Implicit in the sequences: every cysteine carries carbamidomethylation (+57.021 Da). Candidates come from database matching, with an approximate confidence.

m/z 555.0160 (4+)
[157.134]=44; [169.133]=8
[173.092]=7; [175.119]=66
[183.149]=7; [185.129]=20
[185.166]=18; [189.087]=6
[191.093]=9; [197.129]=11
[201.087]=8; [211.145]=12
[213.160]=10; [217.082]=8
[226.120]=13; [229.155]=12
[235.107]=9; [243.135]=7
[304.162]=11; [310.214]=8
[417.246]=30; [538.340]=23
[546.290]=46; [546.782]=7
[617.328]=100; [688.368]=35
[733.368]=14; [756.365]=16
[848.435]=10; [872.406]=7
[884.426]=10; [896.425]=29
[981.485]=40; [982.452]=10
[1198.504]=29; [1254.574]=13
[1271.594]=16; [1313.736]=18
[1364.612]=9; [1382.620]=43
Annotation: 175.119 y1 | 304.162 y2 | 417.246 y3 | 546.290 y4 | 617.328 y5 | 688.368 y6 | 185.129 b2 | 1254.574 b12 | 1382.620 b13 | 1364.612 b13-H2O | 157.134 a2 | 173.092 int(AE-CO) | 189.087 int(SE-CO) | 201.087 int(AE) | 217.082 int(SE) | 243.135 int(EL)
Peptide candidates:
1. ALSEGTDKHDAEQFAAELER	90%
Modified residues: none
Elemental formula: C93H145N27O36
Monoisotopic mass: 2216.0346 Da
Backbone bonds with an ion: 9 of 19
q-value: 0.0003
Residues whose order the peaks leave open: A1-L2, S3-E12

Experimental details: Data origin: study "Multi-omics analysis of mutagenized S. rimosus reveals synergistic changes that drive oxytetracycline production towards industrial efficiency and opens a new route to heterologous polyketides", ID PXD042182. Derived from Streptomyces rimosus subsp. rimosus. The protease here was trypsin. The data come from Q Exactive HF. Note that fragments of known charge are reported as if singly charged.